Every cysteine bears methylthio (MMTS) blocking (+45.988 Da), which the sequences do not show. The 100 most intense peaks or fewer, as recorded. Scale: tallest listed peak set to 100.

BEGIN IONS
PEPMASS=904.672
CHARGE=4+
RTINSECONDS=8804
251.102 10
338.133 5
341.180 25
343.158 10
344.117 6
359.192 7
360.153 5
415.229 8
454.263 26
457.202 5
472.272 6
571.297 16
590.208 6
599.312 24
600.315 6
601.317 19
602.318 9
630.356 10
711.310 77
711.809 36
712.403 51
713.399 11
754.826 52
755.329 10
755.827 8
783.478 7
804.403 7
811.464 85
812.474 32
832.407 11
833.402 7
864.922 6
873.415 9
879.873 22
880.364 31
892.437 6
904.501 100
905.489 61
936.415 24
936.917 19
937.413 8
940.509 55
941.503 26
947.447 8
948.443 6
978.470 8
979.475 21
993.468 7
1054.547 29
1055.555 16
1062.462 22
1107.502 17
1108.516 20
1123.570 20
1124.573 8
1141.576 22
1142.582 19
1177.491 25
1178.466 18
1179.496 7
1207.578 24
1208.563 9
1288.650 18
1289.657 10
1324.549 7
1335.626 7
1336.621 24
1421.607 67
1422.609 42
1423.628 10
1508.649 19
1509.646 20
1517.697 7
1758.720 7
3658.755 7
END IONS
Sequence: ALREEIVENSFNDNLLSYSPFDDDSDSKGNPK
Estimated confidence: 0.99
Alternative assignments: nothing close
Explained intensity: 67%
Observed mass: 3614.659 Da
Stretches of unproven order: A1-E5, N14-L15, S17-Y18, S25-D26, S27-K28, G29-K32
Interpreted peaks:
  811.464 b7
  711.310 y13++
  1421.607 y13
  940.509 b8
  754.826 y14++
  712.403 b6
  1422.609 y13 isotope
  711.809 y13++ isotope
  812.474 b7 isotope
  1054.547 b9
  341.180 y3-NH3
  1177.491 y11
  936.415 y17++
  599.312 b5
  1062.462 y10
  879.873 y16++
  1141.576 b10
  1123.570 b10-H2O
  1509.646 y14 isotope
  936.917 y17++ isotope
  1508.649 y14
  1142.582 b10 isotope
  1288.650 b11
  1107.502 y20++
  571.297 b10++
  1055.555 b9 isotope
  832.407 y8
  755.329 y14++ isotope
  630.356 y6
  1289.657 b11 isotope
  251.102 SY internal
  343.158 VEN internal
  415.229 y4
  1124.573 b10-H2O isotope
  937.413 y17++ 2nd isotope
  755.827 y14++ 2nd isotope
  947.447 y9
  1517.697 b13
  1324.549 y12
  1758.720 y16
  948.443 y9 isotope
  344.117 NDN internal
  590.208 PFDDD internal
  600.315 b5 isotope
  457.202 NDNL internal
  360.153 PFD internal
  338.133 SYS internal

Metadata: The sample was sourced from Saccharomyces cerevisiae. The study tests an affinity resin built from a high-affinity ubiquitin-binding domain (OtUBD) for enriching ubiquitylated proteins from budding yeast lysates. One experiment compares OtUBD resin with a control resin under native and denaturing lysis. A second compares OtUBD-enriched ubiquitylomes of wild-type yeast with E3 ligase deletion strains (bre1Δ, pib1Δ) by label-free quantitation. The sample: material: whole cell lysate, affinity pulldown eluate; medium: YPD; time: mid-exponential phase. The digestion used trypsin. Run on Q Exactive.